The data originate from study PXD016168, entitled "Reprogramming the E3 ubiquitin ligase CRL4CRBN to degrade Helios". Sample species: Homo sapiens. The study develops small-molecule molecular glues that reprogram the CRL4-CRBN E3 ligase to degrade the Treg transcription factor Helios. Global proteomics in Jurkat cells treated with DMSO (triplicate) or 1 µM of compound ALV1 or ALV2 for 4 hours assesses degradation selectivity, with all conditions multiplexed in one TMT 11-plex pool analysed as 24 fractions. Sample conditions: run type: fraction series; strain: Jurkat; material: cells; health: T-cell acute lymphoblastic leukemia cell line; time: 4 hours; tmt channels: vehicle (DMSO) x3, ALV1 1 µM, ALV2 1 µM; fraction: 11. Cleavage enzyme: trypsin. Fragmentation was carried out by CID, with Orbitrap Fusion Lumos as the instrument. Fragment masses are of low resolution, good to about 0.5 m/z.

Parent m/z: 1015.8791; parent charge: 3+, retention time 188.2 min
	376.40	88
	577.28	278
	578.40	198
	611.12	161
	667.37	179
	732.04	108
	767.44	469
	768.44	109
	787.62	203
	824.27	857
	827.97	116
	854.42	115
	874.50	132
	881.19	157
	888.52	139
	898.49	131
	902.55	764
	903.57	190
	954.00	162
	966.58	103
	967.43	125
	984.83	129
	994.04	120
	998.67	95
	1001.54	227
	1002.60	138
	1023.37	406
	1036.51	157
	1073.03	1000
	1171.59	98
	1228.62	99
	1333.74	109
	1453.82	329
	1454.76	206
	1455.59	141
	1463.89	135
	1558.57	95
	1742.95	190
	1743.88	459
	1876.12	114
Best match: [+229.1629]-FESQDTVALLEAILDGIVDPVDSTLR (0.60)
Neutral mass: 3044.615 Da
Peak identities:
611.12	b9 2+
667.37	b10 2+
732.04	b11 2+
767.44	b12 2+
787.62	y7
824.27	b13 2+
902.55	y8
903.57	y8 isotope
966.58	b16 2+
1001.54	y9
1002.60	y9 isotope
1023.37	b17 2+
1036.51	b7
1073.03	b18 2+
1171.59	y11
1228.62	b21 2+
1333.74	b10
1742.95	b14-NH3